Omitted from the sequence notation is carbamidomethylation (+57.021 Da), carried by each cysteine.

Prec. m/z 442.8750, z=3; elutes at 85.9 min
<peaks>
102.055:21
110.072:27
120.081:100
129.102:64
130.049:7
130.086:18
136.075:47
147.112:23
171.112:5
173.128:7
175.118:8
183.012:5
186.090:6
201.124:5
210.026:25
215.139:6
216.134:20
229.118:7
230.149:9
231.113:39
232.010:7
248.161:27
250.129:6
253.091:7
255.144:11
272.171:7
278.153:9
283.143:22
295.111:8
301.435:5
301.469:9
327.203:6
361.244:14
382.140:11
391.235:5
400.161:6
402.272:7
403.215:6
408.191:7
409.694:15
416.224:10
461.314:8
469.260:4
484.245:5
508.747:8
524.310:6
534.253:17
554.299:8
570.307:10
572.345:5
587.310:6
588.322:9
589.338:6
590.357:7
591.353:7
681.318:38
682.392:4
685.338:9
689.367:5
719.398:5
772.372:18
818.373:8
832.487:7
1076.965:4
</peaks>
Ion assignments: {"immonium H": 110.072, "immonium F": 120.081, "immonium Y": 136.075, "y1": 175.118, "y2-NH3": 255.144, "y2": 272.171, "a2": 283.143, "y3": 403.215, "b3": 408.191, "y6 2+": 409.694, "y8 2+": 508.747, "y4": 534.253, "y5": 681.318, "y6": 818.373}
Rank 1: FYPTHFMMPR
Confidence: confident, 99%
Could also be: none close
Formula: C63H87N15O13S2 | Precursor mass error: -1.3 ppm | Share of listed intensity explained: 37% | Cleavages seen: 8 of 9 | Precursor neutral mass: 1325.603 Da | Order not fixed by the main ion series: F1-Y2
Probable second peptide in the scan: LSMYLMK (2+, m/z 443.23): y1 147.112, b2 201.124, y2 278.153, y3 391.235, y4 554.299, y5 685.338, y6 772.372

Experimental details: Source species: Sus scrofa domesticus. The digestion used trypsin. Spectra were acquired by HCD fragmentation; the instrument was Q Exactive HF.